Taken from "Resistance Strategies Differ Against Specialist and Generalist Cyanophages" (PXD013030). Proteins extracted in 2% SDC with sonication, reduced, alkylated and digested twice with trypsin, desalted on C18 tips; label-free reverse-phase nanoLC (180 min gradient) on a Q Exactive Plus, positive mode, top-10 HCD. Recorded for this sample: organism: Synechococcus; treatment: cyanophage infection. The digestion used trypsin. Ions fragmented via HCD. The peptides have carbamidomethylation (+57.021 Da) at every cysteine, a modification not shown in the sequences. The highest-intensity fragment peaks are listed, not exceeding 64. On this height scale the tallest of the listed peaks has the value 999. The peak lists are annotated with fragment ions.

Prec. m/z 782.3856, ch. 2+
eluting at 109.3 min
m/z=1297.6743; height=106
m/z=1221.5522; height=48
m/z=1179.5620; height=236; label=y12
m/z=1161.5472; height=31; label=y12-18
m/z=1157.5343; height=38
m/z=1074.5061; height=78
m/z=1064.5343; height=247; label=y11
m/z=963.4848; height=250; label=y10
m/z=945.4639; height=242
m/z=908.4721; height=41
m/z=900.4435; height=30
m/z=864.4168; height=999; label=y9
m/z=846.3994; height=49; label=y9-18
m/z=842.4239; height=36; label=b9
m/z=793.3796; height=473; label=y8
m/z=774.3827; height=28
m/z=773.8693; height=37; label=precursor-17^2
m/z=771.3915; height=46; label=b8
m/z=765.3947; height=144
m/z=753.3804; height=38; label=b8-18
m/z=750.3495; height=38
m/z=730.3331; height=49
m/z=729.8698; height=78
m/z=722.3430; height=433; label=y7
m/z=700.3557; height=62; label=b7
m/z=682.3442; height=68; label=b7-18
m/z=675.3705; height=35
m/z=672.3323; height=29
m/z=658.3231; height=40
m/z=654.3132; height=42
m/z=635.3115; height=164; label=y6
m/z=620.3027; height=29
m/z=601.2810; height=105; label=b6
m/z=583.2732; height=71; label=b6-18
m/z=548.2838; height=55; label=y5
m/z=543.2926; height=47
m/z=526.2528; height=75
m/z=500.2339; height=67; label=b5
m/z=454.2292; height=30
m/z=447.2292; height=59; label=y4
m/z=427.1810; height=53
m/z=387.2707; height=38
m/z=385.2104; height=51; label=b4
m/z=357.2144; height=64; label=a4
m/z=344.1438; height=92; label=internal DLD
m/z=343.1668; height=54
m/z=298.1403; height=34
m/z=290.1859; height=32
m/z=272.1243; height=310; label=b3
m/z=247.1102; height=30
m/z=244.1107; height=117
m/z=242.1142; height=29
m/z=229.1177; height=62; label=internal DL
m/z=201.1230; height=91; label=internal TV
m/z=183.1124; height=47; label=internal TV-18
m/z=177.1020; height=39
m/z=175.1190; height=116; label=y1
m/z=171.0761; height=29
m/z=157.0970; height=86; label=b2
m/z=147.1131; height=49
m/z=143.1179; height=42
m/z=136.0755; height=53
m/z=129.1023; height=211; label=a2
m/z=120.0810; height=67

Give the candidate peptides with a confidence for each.
GVDLDTVAASSTSNAR, probability 99%

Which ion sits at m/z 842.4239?
The ion b9 accounts for m/z 842.4239: the first 9 residues (GVDLDTVAA), charge 1+.

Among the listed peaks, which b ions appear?
b2, b3, b4, b5, b6, b7, b8 and b9.